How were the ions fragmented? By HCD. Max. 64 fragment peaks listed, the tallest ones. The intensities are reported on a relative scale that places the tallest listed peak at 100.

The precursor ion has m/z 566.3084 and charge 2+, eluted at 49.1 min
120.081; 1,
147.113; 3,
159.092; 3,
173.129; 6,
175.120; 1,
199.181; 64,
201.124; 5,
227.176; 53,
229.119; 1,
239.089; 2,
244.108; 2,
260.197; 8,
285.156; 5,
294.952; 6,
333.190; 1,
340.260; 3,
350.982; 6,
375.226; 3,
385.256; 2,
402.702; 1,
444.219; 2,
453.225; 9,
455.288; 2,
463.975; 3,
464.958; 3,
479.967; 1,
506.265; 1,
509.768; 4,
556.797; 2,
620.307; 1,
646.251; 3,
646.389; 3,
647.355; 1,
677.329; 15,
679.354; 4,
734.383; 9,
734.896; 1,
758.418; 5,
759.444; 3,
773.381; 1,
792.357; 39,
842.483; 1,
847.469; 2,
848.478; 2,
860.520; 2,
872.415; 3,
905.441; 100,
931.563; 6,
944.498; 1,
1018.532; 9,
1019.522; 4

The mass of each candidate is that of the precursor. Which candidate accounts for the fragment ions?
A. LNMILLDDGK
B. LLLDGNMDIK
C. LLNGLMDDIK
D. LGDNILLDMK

Answer: B

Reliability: very strong
Ions assigned: 905.44 is y8; 199.18 is a2; 227.18 is b2; 792.36 is y7; 677.33 is y6; 453.23 is y8(2+); 1018.53 is y9; 260.20 is y2; 201.12 is int(LD-CO); 509.77 is y9(2+); 340.26 is b3; 147.11 is y1; 872.42 is b8; 375.23 is y3; 444.22 is y8-H2O(2+); 455.29 is b4; 620.31 is y5; 506.27 is y4; 229.12 is int(LD)